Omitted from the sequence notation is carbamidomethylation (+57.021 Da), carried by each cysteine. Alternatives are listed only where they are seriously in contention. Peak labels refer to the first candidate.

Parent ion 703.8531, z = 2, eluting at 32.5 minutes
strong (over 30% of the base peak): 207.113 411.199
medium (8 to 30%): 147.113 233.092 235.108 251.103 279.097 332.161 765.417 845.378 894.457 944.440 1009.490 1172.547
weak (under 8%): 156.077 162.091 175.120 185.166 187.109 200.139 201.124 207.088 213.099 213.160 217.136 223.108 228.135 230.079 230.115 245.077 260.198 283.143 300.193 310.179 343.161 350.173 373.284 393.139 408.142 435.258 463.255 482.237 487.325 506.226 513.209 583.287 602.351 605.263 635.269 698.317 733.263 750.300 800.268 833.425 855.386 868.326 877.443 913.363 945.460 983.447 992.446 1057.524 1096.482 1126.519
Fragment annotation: 156.077 is y1+ +H; 213.099 is y2+ +G; 411.199 is y4+ +PT; 482.237 is y5+ +A; 583.287 is y6+ +T; 698.317 is y7+ +D; 845.378 is y8+ +F; 944.440 is y9+ +V; 1057.524 is y10+ +I; 251.103 is b2+ +YS; 350.173 is b3+ +V; 463.255 is b4+ +I; 283.143 is y6-H2O++; 233.092 is b2-H2O+; 332.161 is b3-H2O+; 223.108 is a2+; 435.258 is a4+; 300.193 is int SVI
Proposed peptides:
  YSVIVFDTAPTGH, probability 0.99
PTMs: none
Elemental formula: C65H95N15O20
Theoretical neutral mass: 1405.6878 Da
Precursor mass error: +2.7 ppm
Bonds covered: 10 of 12
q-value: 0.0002
Neutral mass: 1405.692 Da
Termini: one end was not made by the enzyme
Residues whose order the peaks leave open: Y1-S2, P10-T11

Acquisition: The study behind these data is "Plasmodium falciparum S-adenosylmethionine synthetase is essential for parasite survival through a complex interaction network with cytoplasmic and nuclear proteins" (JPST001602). The sample: organism: Plasmodium falciparum; strain: NF54; extract: streptavidin pull-down of biotinylated proteins; method: nanoLC-MS/MS Orbitrap Exploris 480 DDA positive mode. Digestion protease: trypsin. The method of fragmentation was HCD.